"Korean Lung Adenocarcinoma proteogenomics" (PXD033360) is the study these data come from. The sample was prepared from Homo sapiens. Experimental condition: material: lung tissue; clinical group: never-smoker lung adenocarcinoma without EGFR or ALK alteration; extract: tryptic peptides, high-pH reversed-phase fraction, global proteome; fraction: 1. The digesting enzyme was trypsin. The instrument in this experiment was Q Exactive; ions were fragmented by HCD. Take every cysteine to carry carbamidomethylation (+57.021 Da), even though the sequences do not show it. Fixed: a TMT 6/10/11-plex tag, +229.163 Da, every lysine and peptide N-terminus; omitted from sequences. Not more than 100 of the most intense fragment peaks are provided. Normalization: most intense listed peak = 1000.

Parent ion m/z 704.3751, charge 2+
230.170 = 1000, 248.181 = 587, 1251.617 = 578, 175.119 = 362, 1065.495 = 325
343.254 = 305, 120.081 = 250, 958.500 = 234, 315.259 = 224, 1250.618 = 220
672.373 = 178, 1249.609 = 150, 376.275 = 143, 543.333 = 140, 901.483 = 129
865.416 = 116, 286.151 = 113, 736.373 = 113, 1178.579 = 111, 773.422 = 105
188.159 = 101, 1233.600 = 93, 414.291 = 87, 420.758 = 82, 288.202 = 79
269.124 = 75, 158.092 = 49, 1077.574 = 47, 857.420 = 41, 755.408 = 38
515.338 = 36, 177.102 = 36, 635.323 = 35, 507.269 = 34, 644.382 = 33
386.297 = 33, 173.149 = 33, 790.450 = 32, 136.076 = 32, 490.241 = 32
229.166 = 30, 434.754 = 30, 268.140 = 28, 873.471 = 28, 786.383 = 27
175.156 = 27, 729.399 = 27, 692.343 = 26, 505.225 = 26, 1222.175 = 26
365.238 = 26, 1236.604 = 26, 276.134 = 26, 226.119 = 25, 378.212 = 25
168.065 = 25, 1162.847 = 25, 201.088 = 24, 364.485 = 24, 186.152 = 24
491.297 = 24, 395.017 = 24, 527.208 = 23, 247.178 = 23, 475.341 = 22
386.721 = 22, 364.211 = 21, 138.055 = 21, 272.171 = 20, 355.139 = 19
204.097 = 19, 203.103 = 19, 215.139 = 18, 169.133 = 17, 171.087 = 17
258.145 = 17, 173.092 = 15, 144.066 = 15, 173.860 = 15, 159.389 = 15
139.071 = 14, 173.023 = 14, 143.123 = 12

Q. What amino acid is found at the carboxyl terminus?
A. Arginine, i.e. R.

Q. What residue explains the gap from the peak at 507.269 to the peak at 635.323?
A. A residue mass of 128.059, that of glutamine (Q), matches the observed gap of 128.054.

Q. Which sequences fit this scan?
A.
- LAEETQGFQR - firm

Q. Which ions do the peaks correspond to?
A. 175.119 y1, 507.269 y4, 635.323 y5, 736.373 y6, 865.416 y7, 1065.495 y9, 343.254 b1, 414.291 b2, 543.333 b3, 672.373 b4, 773.422 b5, 901.483 b6, 958.500 b7, 158.092 y1-NH3, 286.151 y2-NH3, 490.241 y4-NH3, 755.408 b5-H2O, 315.259 a1, 386.297 a2, 515.338 a3, 644.382 a4, 120.081 Imm-F, 230.170 tag ion

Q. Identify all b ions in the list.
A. b1, b2, b3, b4, b5, b6 and b7.

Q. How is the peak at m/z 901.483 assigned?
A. m/z 901.483, ion b6, the first 6 residues (LAEETQ), charge 1+.

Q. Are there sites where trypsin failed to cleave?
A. Missed sites: 0.